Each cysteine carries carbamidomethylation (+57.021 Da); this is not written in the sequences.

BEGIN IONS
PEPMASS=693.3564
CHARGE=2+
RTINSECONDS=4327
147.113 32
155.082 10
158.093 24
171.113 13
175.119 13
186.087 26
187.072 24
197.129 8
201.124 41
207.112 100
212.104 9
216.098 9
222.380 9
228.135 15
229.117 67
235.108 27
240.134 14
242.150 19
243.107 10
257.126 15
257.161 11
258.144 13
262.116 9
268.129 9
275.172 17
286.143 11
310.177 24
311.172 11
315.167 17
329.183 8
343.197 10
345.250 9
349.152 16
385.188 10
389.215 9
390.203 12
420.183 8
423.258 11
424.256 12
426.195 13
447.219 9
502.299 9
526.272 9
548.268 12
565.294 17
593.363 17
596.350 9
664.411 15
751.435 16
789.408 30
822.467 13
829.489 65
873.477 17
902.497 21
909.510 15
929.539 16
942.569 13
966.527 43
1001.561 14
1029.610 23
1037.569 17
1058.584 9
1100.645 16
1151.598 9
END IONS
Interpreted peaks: 147.113 -> y1 +K, 310.177 -> y2 +Y, 423.258 -> y3 +L, 593.363 -> y5 +GL, 664.411 -> y6 +A, 751.435 -> y7 +S, 822.467 -> y8 +A, 909.510 -> y9 +S, 966.527 -> y10 +G, 1037.569 -> y11 +A, 1151.598 -> y12 +N, 235.108 -> b2 +SF, 349.152 -> b3 +N, 420.183 -> b4 +A, 207.112 -> a2, 216.098 -> internal AGS, 242.150 -> internal AGL, 243.107 -> internal NAG, 329.183 -> internal SAGL
Best hit: SFNAGSASAGLLYK (very high, 99%)
Mass error: -0.3 ppm; Matched intensity: 35%; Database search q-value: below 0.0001; Taxon: Cupriavidus metallidurans; Observed mass: 1384.698 Da

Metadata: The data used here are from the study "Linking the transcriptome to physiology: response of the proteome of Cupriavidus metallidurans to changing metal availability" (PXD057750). The sample comes from Cupriavidus metallidurans CH34. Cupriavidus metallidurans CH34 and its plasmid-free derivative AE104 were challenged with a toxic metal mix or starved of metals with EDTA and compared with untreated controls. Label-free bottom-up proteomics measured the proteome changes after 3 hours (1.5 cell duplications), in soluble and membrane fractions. Experimental condition: medium: Tris-buffered mineral salt medium with sodium gluconate. Enzyme: trypsin. Data were collected with HCD fragmentation on Orbitrap Exploris 480.